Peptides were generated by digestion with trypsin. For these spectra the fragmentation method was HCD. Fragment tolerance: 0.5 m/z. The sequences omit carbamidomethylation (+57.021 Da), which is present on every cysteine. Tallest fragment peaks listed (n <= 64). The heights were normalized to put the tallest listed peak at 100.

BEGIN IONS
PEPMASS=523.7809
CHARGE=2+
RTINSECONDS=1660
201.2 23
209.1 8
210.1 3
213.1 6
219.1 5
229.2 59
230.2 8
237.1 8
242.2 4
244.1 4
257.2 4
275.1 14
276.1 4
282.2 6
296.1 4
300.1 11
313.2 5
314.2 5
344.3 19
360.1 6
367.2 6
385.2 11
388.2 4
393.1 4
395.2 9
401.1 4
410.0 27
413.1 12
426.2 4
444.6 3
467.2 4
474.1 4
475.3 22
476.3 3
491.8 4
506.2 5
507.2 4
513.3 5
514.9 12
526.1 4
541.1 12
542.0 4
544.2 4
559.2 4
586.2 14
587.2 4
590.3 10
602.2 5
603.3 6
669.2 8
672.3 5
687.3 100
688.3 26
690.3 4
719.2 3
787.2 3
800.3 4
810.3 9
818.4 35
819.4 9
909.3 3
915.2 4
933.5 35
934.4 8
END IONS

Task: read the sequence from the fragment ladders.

Since the precursor at m/z 523.7809 has charge 2+, its neutral mass is 1045.547 Da.

y ladder (C-terminus first), start = water + proton (19.018):
y2 275.1: +256.1 = tentatively K/Q + K/Q
y3 388.2: +113.1 = L/I
y4 475.3: +87.1 = S
y5 590.3: +115.0 = D
y6 687.3: +97.0 = P
y7 818.4: +131.1 = M
y8 933.5: +115.1 = D
Intact peptide (MH+) less the final y ion: 113.1 = L/I

b ions read from the N-terminal end; the starting point is a proton (1.007):
b2 229.2: +228.2 = a mass that would fit D + L/I, or E + V, or M + P, or N + N
b3 360.1: +130.9 = M

These steps get as far as LDMPDSL<256.1>, leaving the gaps open. Leu and Ile weigh the same, so both are written L.

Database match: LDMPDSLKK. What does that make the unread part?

256.1: KK, 256.190 by calculation
Its calculated mass is 1045.548 Da, and the precursor gives 1045.547.

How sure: very high
Peaks accounted for: 201.2 [a2], 229.2 [b2], 257.2 [y2-H2O], 275.1 [y2], 344.3 [y6++], 360.1 [b3], 388.2 [y3], 410.0 [y7++], 475.3 [y4], 476.3 [y4 M+1], 514.9 [precursor-H2O++], 544.2 [a5], 590.3 [y5], 669.2 [y6-H2O], 687.3 [y6], 688.3 [y6 M+1], 800.3 [y7-H2O], 818.4 [y7], 819.4 [y7 M+1], 933.5 [y8], 934.4 [y8 M+1]